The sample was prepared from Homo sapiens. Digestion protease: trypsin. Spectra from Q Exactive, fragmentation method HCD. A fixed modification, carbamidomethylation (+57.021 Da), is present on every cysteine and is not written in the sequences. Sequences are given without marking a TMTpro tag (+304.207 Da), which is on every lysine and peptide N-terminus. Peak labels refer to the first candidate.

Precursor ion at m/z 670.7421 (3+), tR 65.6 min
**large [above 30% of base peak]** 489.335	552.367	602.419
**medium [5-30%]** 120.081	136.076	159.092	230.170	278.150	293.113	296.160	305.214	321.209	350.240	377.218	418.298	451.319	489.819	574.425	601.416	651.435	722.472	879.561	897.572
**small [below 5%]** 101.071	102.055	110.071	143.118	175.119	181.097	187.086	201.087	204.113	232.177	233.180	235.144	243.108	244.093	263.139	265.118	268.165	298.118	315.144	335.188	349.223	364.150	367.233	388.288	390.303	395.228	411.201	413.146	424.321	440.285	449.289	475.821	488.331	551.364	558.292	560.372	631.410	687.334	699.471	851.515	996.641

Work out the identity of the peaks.
451.319 [y1 +K]; 552.367 [y2 +T]; 651.435 [y3 +V]; 722.472 [y4 +A]; 851.515 [y5 +E]; 418.298 [b1 +L]; 489.335 [b2 +A]; 602.419 [b3 +L]; 699.471 [b4 +P]; 897.572 [b6 +PT]; 996.641 [b7 +V]; 879.561 [b6-18]; 390.303 [a1]; 574.425 [a3]; 201.087 [int(EA)]; 235.144 [int(VY-28)]; 263.139 [int(VY)]; 265.118 [int(YE-28)]; 278.150 [int(PPT-18)]; 293.113 [int(YE)]; 296.160 [int(PPT)]; 364.150 [int(YEA)]; 395.228 [int(PPTV)]; 558.292 [int(PPTVY)]; 687.334 [int(PPTVYE)]; 102.055 [imm(E)]; 136.076 [imm(Y)]; 305.214 [tag ion]

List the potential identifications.
LALPPTVYEAVTK
Confidence in the match: 99%
Next best: none